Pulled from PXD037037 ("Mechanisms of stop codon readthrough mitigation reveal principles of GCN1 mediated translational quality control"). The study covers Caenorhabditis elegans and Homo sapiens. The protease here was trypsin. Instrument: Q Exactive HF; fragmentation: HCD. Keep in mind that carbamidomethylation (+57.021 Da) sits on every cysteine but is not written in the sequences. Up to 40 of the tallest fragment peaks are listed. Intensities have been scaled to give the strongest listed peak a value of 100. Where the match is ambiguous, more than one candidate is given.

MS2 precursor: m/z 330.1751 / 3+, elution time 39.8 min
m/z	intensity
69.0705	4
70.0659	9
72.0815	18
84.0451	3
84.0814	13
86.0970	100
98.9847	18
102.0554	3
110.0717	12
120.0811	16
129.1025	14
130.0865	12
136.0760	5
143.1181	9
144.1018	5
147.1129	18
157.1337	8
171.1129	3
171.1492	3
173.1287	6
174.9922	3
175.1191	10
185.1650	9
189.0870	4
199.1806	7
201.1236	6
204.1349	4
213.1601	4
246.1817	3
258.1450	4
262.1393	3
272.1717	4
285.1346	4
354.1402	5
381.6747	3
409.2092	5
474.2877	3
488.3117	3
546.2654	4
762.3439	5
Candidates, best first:
#1 ILSEHFDK	0.99
Modified residues: none
Precursor error: +0.9 ppm
Bonds covered: 5 of 7
Protein match: Chondroitin proteoglycan 4 domain-containing protein (gldi-5, Q17966)
Species: Caenorhabditis elegans
Neutral mass: 987.503 Da
Identified fragments:
69.0705	4	none
70.0659	9	none
72.0815	18	none
84.0451	3	E-H2O immonium
84.0814	13	K-NH3 immonium
86.0970	100	L/I immonium
98.9847	18	none
102.0554	3	E immonium
110.0717	12	H immonium
120.0811	16	F immonium
129.1025	14	y1-H2O
130.0865	12	y1-NH3
136.0760	5	none
143.1181	9	none
144.1018	5	none
147.1129	18	y1
157.1337	8	none
171.1129	3	none
171.1492	3	none
173.1287	6	LS-CO internal
174.9922	3	none
175.1191	10	none
185.1650	9	none
189.0870	4	none
199.1806	7	a2
201.1236	6	LS internal
204.1349	4	none
213.1601	4	none
246.1817	3	none
258.1450	4	none
262.1393	3	y2
272.1717	4	none
285.1346	4	HF internal
354.1402	5	SEH internal
381.6747	3	y6++
409.2092	5	y3
474.2877	3	none
488.3117	3	none
546.2654	4	y4
762.3439	5	y6